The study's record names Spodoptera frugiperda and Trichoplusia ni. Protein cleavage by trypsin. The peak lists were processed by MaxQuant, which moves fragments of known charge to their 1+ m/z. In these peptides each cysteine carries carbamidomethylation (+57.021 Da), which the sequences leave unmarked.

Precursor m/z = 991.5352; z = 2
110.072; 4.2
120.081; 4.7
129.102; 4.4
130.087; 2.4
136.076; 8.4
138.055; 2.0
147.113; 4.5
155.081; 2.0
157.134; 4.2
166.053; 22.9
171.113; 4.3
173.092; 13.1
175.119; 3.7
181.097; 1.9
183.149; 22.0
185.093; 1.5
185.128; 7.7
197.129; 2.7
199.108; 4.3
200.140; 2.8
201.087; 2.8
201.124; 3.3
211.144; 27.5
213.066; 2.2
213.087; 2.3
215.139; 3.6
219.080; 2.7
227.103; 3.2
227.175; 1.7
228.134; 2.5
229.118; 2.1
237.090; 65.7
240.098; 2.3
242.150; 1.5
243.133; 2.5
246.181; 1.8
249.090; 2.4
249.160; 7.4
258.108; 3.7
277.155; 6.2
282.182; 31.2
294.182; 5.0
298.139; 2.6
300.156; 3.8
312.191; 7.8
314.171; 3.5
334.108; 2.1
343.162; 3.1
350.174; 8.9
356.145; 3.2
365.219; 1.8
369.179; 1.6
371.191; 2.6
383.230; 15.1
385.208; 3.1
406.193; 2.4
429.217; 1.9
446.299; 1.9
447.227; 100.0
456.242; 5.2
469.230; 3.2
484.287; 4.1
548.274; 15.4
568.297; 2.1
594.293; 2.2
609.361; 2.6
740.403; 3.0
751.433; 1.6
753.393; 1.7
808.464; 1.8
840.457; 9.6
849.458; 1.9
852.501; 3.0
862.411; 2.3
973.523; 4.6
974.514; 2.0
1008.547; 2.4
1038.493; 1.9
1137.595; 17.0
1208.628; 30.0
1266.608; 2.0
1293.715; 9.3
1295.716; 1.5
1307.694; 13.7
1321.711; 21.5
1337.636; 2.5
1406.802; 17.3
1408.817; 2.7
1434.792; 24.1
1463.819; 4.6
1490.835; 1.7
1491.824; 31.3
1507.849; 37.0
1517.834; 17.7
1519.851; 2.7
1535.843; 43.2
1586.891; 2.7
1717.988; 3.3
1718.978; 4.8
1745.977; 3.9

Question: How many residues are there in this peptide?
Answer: 19 residues in total.

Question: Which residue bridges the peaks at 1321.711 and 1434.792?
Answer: The interval measures 113.081 and matches leucine or isoleucine (L/I), residue mass 113.084.

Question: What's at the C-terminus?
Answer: Methionine (M).

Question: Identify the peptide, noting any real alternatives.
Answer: LAEAALDRPAEALLTPLAM[+15.9949]
Assignment confidence: 99%

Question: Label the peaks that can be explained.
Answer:
166.053 → y1+
237.090 → y2+
350.174 → y3+
447.227 → y4+
548.274 → y5+
974.514 → y9+
185.128 → b2+
314.171 → b3+
385.208 → b4+
456.242 → b5+
840.457 → b8+
1008.547 → b10+
1137.595 → b11+
1208.628 → b12+
1321.711 → b13+
1434.792 → b14+
1535.843 → b15+
1745.977 → b17+
173.092 → y2-CH4SO+
219.080 → y2-H2O+
383.230 → y4-CH4SO+
429.217 → y4-H2O+
1517.834 → b15-H2O+
157.134 → a2+
1293.715 → a13+
1406.802 → a14+
1507.849 → a15+
1717.988 → a17+
171.113 → internal TP-CO
181.097 → internal TP-H2O
183.149 → internal PL-CO
197.129 → internal LT-H2O
199.108 → internal TP
201.087 → internal AE
201.124 → internal LD-CO
211.144 → internal PL
215.139 → internal LT
227.175 → internal LL
229.118 → internal LD
282.182 → internal PLA
294.182 → internal LTP-H2O
298.139 → internal PAE
300.156 → internal ALD
312.191 → internal LTP
343.162 → internal AEAA
369.179 → internal PAEA
371.191 → internal AALD
1718.978 → a17+ isotope